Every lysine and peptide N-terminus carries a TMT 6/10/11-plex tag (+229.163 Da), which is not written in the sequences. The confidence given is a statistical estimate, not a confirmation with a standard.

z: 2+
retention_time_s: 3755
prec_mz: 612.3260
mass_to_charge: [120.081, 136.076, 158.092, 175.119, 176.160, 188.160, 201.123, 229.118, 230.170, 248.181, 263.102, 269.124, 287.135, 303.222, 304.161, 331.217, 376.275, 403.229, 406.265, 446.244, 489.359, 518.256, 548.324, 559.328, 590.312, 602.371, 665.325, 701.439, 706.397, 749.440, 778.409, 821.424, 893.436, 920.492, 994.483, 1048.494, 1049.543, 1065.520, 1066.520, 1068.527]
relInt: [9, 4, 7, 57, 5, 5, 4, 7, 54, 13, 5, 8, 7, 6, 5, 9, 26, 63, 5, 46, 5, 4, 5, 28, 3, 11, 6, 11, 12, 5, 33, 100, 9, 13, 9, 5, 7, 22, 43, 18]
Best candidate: TDIFDVER
How sure: 99%
Modified residues: only the fixed ones; Error: -1.8 ppm; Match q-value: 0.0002; Species: Drosophila melanogaster; Observed mass: 1222.637 Da
Peaks accounted for:
mz,ion
120.08,F immonium
158.09,y(1)-NH3
175.12,y(1)
201.12,internal-DI-CO
229.12,internal-DI
230.17,cleaved tag
263.10,internal-FD
287.14,y(2)-NH3
303.22,a(1)
304.16,y(2)
331.22,b(1)
403.23,y(3)
446.24,b(2)
518.26,y(4)
559.33,b(3)
665.33,y(5)
706.40,b(4)
778.41,y(6)
821.42,b(5)
893.44,y(7)
920.49,b(6)
1049.54,b(7)

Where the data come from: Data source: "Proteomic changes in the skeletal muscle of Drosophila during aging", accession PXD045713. The sample analysed here came from Drosophila melanogaster. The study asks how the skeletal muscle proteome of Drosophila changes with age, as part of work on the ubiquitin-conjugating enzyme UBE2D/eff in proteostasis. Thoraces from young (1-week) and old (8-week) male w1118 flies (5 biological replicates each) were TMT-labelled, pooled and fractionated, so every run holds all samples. Sample conditions: run type: fraction series; strain: w1118; material: thorax (skeletal muscle), male; mixed conditions: age 1 week and 8 weeks; fraction: 12. Enzymatic digestion was performed using trypsin. Peptides were fragmented with HCD and the spectra were recorded on Orbitrap Fusion.